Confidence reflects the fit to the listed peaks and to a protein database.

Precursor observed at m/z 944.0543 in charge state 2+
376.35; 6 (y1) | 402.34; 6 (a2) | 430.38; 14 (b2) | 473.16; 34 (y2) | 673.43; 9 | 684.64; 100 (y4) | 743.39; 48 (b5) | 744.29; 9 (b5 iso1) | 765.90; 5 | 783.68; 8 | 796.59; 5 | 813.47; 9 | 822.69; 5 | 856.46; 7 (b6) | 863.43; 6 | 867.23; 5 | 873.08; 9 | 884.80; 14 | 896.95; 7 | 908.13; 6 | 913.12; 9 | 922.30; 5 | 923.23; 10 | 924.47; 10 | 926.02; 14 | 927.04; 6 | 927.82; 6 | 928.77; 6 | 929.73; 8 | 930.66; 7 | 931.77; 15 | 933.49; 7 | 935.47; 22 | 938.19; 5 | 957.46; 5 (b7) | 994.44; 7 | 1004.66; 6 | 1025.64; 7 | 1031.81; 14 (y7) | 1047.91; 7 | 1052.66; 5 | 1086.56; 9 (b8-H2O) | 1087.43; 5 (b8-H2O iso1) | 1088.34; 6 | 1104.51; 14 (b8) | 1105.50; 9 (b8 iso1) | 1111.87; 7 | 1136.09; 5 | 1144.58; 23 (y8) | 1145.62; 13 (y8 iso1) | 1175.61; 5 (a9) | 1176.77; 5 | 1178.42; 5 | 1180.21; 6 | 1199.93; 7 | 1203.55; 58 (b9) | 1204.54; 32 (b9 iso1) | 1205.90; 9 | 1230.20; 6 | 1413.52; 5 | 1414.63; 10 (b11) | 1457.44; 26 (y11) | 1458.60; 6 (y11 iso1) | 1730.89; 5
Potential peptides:
  (tmt)-SLPTDLTFVPNPK(tmt)	0.99
Modifications: a TMT 6/10/11-plex tag on the N-terminus and a TMT 6/10/11-plex tag on K13
Elemental formula: C82[13C]8H145N17[15N]2O24
Calculated mass: 1886.0919 Da
Matched intensity: 59%

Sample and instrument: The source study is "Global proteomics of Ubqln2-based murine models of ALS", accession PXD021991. The study covers Homo sapiens and Mus musculus. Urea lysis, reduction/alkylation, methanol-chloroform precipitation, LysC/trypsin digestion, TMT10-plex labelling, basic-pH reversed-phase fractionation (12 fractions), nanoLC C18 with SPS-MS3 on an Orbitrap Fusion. Conditions of this sample: material: hippocampus; tmt channels: Ubqln2 knockout and wild type littermates mixed; method: TMT10-plex SPS-MS3, Orbitrap Fusion; fraction: 2. The digestion used trypsin. Fragmentation = CID. Expect fragment mass errors of up to 0.5 m/z.